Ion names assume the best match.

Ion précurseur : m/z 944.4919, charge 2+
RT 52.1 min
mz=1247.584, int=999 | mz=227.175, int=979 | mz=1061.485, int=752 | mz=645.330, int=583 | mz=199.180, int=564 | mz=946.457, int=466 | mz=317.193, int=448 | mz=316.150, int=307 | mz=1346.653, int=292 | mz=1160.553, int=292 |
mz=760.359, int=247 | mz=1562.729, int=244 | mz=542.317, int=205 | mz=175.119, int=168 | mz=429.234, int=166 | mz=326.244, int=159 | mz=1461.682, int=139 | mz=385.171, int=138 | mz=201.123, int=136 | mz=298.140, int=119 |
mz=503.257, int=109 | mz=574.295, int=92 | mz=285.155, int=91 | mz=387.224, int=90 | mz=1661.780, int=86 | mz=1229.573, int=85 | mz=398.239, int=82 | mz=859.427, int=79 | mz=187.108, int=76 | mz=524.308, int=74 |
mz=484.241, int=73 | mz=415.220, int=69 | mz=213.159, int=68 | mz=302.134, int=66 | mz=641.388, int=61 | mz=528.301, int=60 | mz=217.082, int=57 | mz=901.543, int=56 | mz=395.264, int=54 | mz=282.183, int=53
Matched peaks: y1 175.12; y3 317.19; y5 503.26; y6 574.30; y7 645.33; y8 760.36; y9 859.43; y10 946.46; y11 1061.49; y12 1160.55; y13 1247.58; y14 1346.65; y15 1461.68; y16 1562.73; b2 227.18; b3 326.24; b5 542.32; b6 641.39; y13-H2O 1229.57; b5-H2O 524.31; a2 199.18; internal-VS 187.11; internal-VT 201.12; internal-LV 213.16; internal-TD 217.08; internal-VTD-H2O 298.14; internal-DVS 302.13; internal-VTD 316.15; internal-VTDV 415.22; internal-LVTD 429.23
Hits: {"ILVTDVSVDSVDAAADAAR": "99%"}
PTMs: none
Chemical formula: C79H134N22O31
Precursor error: +5.7 ppm
Explained intensity: 91%
Bonds covered: 15 of 18
Protein match: von Willebrand factor (VWF, P04275)
Precursor neutral mass: 1886.969 Da
Residues the ladder does not order: A15-D16

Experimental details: The sample was obtained from Homo sapiens. Sample conditions: clinical group: histologically normal; time: adult; material: lung; extract: basic reversed-phase peptide fractionation; method: basic reversed-phase fractionation, LTQ Orbitrap Velos; fraction: 10. Acquired with HCD fragmentation.